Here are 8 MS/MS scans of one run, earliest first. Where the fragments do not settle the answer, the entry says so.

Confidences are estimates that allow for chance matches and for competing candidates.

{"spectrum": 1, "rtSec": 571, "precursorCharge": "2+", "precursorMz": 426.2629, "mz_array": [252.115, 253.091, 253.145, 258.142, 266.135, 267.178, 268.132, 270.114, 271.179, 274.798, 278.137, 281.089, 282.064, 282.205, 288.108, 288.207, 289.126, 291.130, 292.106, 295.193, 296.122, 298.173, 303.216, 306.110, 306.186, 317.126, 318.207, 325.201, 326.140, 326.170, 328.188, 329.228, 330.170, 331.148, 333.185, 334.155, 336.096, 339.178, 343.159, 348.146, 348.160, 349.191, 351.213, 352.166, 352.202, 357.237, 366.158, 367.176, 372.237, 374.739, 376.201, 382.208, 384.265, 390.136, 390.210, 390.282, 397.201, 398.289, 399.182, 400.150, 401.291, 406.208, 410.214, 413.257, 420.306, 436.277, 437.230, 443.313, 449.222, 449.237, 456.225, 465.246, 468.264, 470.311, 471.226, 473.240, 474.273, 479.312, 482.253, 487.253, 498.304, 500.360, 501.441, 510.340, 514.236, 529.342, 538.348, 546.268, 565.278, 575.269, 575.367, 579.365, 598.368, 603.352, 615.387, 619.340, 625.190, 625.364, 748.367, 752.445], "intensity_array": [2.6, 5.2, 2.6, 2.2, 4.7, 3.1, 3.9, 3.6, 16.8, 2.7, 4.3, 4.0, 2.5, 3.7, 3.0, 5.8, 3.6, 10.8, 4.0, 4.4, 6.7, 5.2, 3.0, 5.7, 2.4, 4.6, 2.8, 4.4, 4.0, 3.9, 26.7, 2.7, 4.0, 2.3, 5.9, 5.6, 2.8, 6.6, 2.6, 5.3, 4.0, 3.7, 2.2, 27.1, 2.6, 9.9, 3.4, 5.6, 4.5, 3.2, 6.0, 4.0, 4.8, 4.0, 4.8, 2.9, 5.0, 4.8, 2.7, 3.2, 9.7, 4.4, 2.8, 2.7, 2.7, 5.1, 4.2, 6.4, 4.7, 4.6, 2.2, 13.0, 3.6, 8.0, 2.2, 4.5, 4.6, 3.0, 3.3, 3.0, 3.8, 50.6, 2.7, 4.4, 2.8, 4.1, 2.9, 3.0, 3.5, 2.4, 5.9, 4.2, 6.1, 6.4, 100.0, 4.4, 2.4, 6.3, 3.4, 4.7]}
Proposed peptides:
1. VHDVIIR (80%)
Assigned peaks: 288.207: y2, 401.291: y3, 500.360: y4, 615.387: y5, 752.445: y6, 352.166: b3, 271.179: y2-NH3, 384.265: y3-NH3, 598.368: y5-NH3, 334.155: b3-H2O, 328.188: internal DVI

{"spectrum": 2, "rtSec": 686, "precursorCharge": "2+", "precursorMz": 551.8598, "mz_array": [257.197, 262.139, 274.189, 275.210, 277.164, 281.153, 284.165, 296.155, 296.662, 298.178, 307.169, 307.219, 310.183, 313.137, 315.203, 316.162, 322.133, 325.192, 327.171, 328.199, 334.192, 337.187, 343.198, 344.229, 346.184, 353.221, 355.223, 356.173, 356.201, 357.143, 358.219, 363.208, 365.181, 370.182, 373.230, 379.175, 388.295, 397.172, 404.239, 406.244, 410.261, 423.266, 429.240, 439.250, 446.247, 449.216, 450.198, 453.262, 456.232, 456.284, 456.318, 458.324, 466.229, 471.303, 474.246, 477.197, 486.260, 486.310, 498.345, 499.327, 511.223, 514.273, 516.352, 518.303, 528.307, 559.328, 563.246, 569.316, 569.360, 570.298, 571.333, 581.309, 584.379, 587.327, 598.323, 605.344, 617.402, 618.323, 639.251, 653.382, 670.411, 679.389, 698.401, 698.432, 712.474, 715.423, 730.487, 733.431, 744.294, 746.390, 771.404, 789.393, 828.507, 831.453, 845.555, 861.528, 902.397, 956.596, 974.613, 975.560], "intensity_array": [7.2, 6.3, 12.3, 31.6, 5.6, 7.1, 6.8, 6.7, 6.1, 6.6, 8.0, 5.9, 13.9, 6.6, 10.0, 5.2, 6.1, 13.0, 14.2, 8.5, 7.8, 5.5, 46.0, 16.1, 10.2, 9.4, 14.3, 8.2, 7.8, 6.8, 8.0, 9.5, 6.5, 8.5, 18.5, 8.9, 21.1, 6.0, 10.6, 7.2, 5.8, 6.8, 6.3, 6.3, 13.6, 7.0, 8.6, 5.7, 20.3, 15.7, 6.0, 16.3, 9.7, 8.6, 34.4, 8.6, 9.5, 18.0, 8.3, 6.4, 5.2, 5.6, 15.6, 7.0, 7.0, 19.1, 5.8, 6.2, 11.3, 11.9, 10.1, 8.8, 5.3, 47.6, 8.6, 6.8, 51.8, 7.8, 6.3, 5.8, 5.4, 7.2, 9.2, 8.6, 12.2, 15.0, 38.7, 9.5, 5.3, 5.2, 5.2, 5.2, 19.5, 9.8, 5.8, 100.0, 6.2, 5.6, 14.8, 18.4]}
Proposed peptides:
1. KIMLTQIKK (98%)
Mass error: +9.7 ppm
Assigned peaks: 275.210: y2, 388.295: y3, 516.352: y4, 617.402: y5, 730.487: y6, 861.528: y7, 974.613: y8, 373.230: b3, 486.310: b4, 715.423: b6, 828.507: b7, 956.596: b8, 257.197: y2-H2O, 498.345: y4-H2O, 499.327: y4-NH3, 712.474: y6-H2O, 356.201: b3-NH3, 698.401: b6-NH3, 406.244: b7-NH3^2, 325.192: internal LTQ-H2O, 343.198: internal LTQ, 346.184: internal MLT, 358.219: internal IML, 456.284: internal LTQI

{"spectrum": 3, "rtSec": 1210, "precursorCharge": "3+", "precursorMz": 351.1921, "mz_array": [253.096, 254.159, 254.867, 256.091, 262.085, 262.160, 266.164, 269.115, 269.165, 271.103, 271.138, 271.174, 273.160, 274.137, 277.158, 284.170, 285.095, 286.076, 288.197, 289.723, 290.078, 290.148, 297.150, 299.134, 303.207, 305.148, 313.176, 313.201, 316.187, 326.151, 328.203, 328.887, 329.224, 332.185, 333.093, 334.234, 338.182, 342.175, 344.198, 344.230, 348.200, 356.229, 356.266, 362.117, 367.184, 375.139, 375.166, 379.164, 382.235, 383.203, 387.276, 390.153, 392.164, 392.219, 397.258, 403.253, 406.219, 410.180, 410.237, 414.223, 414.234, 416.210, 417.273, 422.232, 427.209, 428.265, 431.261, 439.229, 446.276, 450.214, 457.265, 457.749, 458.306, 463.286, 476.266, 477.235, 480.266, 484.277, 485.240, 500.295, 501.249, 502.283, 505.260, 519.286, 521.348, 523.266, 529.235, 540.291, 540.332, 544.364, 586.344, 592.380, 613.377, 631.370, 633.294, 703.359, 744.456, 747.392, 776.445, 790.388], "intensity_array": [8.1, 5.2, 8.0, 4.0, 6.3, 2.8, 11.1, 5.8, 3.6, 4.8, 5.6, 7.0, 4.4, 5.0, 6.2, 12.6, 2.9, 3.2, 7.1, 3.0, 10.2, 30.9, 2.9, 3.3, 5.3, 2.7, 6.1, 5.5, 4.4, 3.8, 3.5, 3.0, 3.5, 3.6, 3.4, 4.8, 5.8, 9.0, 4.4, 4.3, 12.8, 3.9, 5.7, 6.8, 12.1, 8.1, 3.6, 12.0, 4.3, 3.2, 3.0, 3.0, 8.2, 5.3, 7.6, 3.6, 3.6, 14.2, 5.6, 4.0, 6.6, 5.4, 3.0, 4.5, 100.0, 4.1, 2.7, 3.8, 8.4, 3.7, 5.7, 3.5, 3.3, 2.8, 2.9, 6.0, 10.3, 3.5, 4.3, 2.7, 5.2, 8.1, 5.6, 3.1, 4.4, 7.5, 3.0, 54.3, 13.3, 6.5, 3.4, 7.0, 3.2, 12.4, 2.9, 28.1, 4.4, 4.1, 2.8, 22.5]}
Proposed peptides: unknown

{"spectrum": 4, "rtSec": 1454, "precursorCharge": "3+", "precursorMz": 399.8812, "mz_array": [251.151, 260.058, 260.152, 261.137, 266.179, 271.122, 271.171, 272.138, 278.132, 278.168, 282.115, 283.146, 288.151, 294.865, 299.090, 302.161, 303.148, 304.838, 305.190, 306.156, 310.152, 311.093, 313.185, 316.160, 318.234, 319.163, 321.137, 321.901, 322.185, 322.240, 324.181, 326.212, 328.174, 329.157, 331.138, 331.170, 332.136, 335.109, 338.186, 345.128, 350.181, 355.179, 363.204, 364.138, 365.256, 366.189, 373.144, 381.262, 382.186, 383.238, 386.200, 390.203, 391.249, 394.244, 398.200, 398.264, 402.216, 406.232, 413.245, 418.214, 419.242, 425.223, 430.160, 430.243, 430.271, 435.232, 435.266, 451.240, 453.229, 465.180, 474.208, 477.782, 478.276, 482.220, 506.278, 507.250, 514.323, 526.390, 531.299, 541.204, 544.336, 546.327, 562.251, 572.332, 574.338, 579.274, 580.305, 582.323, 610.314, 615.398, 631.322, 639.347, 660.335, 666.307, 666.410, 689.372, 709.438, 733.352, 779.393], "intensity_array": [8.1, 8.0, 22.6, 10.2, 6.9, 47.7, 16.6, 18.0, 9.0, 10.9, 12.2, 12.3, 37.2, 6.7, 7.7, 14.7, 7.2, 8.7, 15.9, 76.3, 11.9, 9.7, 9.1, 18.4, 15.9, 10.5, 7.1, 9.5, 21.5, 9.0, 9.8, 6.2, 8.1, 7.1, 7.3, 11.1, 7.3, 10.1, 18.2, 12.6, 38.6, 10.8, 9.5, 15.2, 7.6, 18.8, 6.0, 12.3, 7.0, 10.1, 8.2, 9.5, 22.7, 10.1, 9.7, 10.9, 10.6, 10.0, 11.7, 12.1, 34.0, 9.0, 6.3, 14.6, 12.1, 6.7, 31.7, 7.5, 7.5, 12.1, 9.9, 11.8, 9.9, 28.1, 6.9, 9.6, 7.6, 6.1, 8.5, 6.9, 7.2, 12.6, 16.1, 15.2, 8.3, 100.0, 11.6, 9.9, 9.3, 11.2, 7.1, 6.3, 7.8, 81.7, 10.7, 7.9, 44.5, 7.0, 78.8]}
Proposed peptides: unknown

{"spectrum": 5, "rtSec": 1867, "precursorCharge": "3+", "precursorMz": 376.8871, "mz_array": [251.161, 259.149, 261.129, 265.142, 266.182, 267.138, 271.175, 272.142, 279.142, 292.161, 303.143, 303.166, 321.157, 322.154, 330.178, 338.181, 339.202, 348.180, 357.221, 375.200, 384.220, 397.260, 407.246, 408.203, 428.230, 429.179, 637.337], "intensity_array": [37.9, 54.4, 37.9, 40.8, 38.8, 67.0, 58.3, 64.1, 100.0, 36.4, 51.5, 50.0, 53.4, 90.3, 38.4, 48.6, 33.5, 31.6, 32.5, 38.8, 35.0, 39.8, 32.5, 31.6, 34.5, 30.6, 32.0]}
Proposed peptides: none found

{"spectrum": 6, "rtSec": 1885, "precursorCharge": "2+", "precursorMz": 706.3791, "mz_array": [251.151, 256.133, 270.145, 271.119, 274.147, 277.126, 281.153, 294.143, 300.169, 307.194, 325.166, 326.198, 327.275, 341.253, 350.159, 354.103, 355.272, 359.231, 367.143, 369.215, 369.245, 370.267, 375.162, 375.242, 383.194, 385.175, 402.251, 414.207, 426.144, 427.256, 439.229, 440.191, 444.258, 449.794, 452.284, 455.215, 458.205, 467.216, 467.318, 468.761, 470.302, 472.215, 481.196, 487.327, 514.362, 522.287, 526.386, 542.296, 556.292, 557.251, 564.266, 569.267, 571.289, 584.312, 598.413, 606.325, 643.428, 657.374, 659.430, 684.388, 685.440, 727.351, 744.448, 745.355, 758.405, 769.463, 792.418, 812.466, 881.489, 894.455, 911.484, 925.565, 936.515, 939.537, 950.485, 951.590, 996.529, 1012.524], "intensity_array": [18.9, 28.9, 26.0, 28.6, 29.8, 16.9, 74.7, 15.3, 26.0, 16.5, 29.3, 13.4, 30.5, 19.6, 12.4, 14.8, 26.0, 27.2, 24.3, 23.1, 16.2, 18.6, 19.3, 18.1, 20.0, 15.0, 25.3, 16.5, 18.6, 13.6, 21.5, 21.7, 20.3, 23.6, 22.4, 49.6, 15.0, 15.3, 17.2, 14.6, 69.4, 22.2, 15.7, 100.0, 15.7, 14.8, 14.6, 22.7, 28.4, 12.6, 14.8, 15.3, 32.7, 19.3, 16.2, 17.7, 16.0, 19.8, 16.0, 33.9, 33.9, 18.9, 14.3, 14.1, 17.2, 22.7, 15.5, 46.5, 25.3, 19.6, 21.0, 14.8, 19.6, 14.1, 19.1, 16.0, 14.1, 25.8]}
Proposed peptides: unknown

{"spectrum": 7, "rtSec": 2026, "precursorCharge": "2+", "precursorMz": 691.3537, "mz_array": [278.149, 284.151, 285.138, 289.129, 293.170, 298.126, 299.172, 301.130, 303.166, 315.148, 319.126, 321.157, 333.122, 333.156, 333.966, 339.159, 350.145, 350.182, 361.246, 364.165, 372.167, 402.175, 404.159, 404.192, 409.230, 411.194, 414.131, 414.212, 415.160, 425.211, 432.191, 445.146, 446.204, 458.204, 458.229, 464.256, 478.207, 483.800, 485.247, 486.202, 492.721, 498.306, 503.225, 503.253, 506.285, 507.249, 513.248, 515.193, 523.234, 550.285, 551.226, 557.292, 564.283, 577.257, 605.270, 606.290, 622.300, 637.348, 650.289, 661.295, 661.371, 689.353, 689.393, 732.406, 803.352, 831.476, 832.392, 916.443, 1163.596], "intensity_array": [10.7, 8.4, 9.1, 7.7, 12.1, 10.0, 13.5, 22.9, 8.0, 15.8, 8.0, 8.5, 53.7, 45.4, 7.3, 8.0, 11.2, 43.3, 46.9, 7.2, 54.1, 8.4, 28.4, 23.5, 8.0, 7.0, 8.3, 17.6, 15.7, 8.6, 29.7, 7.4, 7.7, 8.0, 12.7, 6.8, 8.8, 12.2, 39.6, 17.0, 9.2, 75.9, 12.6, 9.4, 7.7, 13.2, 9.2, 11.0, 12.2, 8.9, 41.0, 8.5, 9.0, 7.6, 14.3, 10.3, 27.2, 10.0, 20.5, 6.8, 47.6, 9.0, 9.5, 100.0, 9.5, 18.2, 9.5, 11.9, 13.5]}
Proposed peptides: unassigned

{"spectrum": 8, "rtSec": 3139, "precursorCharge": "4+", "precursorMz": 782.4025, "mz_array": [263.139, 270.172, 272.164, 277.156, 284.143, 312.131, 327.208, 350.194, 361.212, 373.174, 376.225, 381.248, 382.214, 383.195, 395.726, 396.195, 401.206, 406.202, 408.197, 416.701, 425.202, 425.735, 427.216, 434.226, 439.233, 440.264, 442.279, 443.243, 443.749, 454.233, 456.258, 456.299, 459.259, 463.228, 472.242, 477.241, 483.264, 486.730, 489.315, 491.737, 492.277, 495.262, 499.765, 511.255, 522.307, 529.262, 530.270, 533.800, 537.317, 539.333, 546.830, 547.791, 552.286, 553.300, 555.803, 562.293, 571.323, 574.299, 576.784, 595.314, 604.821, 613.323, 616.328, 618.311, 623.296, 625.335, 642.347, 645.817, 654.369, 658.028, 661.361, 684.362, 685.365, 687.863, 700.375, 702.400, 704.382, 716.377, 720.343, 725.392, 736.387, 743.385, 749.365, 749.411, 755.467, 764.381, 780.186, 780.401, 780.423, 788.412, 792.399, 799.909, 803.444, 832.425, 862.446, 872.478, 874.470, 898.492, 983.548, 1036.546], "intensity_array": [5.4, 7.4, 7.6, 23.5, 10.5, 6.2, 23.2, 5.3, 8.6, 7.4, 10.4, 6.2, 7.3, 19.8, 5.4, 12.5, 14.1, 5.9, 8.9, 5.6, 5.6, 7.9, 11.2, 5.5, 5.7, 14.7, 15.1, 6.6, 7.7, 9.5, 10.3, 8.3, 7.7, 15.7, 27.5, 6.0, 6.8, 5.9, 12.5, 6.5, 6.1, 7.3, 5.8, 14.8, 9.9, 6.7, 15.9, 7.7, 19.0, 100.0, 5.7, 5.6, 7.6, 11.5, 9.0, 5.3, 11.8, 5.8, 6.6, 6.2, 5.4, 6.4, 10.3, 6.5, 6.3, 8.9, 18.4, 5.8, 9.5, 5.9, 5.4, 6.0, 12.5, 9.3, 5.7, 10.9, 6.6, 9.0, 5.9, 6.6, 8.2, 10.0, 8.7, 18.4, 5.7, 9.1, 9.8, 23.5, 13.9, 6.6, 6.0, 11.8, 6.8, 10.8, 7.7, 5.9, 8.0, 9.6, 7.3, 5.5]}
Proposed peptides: unidentified

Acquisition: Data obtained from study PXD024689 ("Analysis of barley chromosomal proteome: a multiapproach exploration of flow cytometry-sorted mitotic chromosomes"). The sample comes from Hordeum vulgare. The sample: strain: Morex. The proteins were cleaved with trypsin. Acquisition was done on maXis.